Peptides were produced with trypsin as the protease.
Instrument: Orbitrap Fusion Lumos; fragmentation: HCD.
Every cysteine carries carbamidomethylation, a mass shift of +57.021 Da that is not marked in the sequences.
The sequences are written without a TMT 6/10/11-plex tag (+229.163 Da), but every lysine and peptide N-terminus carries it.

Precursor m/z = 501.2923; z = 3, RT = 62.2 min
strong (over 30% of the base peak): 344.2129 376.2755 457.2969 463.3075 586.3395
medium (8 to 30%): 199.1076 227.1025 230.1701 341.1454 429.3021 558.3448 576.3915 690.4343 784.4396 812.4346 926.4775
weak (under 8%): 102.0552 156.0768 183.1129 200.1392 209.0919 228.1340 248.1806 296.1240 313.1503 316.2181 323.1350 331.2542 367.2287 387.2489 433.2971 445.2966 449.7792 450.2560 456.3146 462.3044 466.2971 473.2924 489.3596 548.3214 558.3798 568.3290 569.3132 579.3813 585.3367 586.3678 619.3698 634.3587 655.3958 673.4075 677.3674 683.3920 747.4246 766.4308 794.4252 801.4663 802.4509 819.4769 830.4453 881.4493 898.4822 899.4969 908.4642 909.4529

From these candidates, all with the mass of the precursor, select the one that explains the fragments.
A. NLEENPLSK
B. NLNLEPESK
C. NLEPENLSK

NLEPENLSK, labeled C. How many b and y ions does each candidate match? 7 for A, 4 for B and 11 for C.

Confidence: confident, 99%
Peak assignments: 376.28 y1; 463.31 y2; 576.39 y3; 690.43 y4; 819.48 y5; 344.21 b1; 457.30 b2; 586.34 b3; 683.39 b4; 812.43 b5; 926.48 b6; 445.30 y2-H2O; 558.38 y3-H2O; 673.41 y4-NH3; 801.47 y5-H2O; 802.45 y5-NH3; 899.50 y6-NH3; 450.26 y6-NH3^2; 568.33 b3-H2O; 569.31 b3-NH3; 794.43 b5-H2O; 908.46 b6-H2O; 909.45 b6-NH3; 316.22 a1; 429.30 a2; 558.34 a3; 655.40 a4; 784.44 a5; 898.48 a6; 199.11 internal-EP-CO; 200.14 internal-NL-CO; 209.09 internal-EP-H2O; 227.10 internal-EP; 228.13 internal-NL; 323.14 internal-PEN-H2O; 341.15 internal-PEN; 102.06 immonium E; 230.17 intact tag